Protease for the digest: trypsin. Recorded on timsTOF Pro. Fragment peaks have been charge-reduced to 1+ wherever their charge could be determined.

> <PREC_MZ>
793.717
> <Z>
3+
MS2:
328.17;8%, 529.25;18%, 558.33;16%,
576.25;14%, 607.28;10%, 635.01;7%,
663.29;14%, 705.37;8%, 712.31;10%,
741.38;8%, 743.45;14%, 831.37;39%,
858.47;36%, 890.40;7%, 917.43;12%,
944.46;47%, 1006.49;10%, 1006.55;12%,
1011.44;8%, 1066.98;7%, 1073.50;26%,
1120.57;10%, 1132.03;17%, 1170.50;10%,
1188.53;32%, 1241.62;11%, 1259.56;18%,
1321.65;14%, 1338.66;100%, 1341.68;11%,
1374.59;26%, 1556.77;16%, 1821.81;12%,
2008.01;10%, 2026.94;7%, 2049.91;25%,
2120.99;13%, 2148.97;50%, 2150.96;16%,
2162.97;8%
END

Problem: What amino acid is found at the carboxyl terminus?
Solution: Valine [V].

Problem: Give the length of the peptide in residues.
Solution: Residues: 22.

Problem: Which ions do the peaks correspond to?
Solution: 2148.97 is b20, 944.46 is b9, 831.37 is b8, 858.47 is y8, 1188.53 is b11, 1073.50 is b10, 1374.59 is b13, 2049.91 is b19, 1259.56 is b12, 558.33 is y5, 663.29 is b6, 576.25 is b5, 743.45 is y7, 1821.81 is b17, 1120.57 is y10, 1170.50 is b11-H2O, 328.17 is int PMV

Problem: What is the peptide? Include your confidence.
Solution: {"FGSFHSPALEDADFDGKPMVLV": 0.99}

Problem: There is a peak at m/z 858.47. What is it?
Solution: At m/z 858.47 the ion is y8, which denotes the last 8 residues (DGKPMVLV), charge 1+.

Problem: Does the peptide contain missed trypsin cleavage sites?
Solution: None.

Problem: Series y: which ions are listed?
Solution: y5, y7, y8 and y10.

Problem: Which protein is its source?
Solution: EH domain-containing protein 2 (Ehd2, Q8BH64), residues 42 to 63.